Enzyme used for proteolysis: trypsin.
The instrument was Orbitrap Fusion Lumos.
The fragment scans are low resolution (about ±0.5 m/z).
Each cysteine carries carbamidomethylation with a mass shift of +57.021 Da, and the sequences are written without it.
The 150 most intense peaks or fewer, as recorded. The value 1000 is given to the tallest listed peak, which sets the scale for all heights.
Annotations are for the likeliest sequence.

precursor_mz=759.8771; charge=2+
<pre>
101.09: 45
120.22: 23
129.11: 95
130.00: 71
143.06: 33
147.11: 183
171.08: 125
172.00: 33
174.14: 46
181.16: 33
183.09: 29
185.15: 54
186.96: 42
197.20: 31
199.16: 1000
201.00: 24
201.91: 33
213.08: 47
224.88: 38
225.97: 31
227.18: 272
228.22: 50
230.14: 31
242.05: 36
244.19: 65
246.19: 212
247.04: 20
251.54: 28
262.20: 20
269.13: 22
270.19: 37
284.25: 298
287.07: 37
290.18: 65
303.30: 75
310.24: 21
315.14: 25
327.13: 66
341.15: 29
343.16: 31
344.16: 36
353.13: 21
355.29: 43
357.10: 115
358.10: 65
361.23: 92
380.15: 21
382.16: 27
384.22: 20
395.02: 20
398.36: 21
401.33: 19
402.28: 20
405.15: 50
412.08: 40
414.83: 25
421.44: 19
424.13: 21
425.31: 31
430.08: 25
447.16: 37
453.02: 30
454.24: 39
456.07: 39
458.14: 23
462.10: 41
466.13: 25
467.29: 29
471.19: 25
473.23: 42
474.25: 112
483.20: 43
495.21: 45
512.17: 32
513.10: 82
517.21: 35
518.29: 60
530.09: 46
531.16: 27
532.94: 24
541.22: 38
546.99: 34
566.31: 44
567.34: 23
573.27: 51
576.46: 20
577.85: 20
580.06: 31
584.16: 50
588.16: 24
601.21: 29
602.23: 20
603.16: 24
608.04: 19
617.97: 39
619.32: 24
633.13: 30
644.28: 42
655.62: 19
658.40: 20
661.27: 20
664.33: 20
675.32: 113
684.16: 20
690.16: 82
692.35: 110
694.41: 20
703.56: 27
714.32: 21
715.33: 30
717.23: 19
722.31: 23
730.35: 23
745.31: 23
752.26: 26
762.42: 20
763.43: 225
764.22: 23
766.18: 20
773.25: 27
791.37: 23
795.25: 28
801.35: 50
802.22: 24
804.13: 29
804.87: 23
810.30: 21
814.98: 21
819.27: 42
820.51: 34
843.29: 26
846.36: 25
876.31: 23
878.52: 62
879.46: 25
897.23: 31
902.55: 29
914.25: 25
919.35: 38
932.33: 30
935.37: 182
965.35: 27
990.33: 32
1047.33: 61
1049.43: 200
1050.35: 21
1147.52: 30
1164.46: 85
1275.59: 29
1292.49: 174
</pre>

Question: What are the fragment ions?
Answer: 147.11 y1 | 246.19 y2 | 361.23 y3 | 474.25 y4 | 692.35 y5 | 763.43 y6 | 935.37 y8 | 1049.43 y9 | 1164.46 y10 | 1292.49 y12 | 227.18 b2 | 284.25 b3 | 355.29 b4 | 129.11 y1-H2O | 343.16 y3-H2O | 344.16 y3-NH3 | 675.32 y5-NH3 | 1147.52 y10-NH3 | 1275.59 y12-NH3 | 566.31 b6-H2O | 199.16 a2 | 1050.35 y9 M+1

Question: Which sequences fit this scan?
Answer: IIGADNGDAW[Dioxidation]LDVK (prob. 90%)

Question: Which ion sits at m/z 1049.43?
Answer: The peak at m/z 1049.43 comes from y9, that is, the last 9 residues (NGDAWLDVK), charge 1+.